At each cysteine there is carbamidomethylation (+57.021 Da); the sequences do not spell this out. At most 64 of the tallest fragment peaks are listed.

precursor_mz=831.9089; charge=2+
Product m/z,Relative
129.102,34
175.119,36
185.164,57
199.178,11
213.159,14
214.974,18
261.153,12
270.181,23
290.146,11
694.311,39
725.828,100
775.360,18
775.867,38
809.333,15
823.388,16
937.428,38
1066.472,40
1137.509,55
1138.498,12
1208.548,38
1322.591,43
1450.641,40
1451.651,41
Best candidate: IVGANAAEKDQFEDR (confidence 99%)
PTMs: none
Elemental formula: C70H111N21O26
Precursor error: +1.4 ppm
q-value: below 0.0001
Protein match: Glycerol-3-phosphate dehydrogenase [NAD(+)] (A0A7M7H7T6)
Taxon: Nasonia vitripennis
Observed mass: 1661.803 Da
Residues the ladder does not order: Q11-E13
Fragment matches: [(175.119, "y1"), (185.164, "a2"), (213.159, "b2"), (270.181, "b3"), (290.146, "y2"), (694.311, "y5"), (725.828, "y13 2+"), (775.360, "y14 2+"), (809.333, "y6"), (823.388, "p-NH3 2+"), (937.428, "y7"), (1066.472, "y8"), (1137.509, "y9"), (1208.548, "y10"), (1322.591, "y11"), (1450.641, "y13"), (1451.651, "y13 M+1")]

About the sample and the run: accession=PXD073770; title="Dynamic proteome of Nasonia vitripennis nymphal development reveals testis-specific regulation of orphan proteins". The sample was prepared from Nasonia vitripennis. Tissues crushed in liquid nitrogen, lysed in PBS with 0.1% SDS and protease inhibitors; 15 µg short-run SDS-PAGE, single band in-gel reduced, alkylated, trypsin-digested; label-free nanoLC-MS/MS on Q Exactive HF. The digesting enzyme was trypsin. The instrument in this experiment was Q Exactive HF.